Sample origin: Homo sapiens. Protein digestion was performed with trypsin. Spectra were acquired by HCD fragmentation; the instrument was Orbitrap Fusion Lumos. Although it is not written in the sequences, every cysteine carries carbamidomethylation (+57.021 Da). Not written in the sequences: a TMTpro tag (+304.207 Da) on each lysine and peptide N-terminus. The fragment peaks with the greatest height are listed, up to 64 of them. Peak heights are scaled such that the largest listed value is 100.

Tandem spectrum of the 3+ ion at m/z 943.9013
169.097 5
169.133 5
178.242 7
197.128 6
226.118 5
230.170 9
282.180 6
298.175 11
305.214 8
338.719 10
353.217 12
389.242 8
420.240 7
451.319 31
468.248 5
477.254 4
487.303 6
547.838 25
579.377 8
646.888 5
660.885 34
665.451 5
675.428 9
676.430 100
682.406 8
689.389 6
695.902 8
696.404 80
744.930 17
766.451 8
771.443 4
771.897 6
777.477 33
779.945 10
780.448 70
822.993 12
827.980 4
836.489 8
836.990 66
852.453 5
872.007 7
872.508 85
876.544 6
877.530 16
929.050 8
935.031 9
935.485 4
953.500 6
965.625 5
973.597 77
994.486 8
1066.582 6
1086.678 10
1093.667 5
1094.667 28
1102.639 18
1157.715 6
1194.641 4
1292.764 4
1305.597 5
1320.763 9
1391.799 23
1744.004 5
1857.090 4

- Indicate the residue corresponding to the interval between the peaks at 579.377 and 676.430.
  gap=97.053; residue=proline (P); residue mass=97.053

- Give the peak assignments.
  451.319 (y1 +K), 579.377 (y2 +Q), 676.430 (y3 +P), 338.719 (y3²⁺), 777.477 (y4 +T), 389.242 (y4²⁺), 876.544 (y5 +V), 973.597 (y6 +P), 487.303 (y6²⁺), 1086.678 (y7 +L), 1157.715 (y8 +A), 420.240 (b1 +D), 965.625 (b3 +KL), 1094.667 (b4 +E), 547.838 (b4²⁺), 1320.763 (b6 +PE), 660.885 (b6²⁺), 1391.799 (b7 +A), 696.404 (b7²⁺), 744.930 (b8²⁺ +P), 780.448 (b9²⁺ +A), 836.990 (b10²⁺ +L), 1744.004 (b11 +A), 872.508 (b11²⁺), 1857.090 (b12 +L), 929.050 (b12²⁺), 771.443 (b9-H2O²⁺), 827.980 (b10-H2O²⁺), 1292.764 (a6), 169.097 (AP internal), 169.133 (PV-CO internal), 197.128 (PV internal), 226.118 (PQ internal), 282.180 (PAL internal), 298.175 (PVT internal), 353.217 (APAL internal), 305.214 (whole tag)

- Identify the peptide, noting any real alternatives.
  {"DKLEPEAPALALPVTPQK": "confident, 99%"}

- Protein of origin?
  RNA polymerase II-associated protein 1 (RPAP1, Q9BWH6), residues 307 to 324.

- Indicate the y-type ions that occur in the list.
  y1, y2, y3, y4, y5, y6, y7 and y8.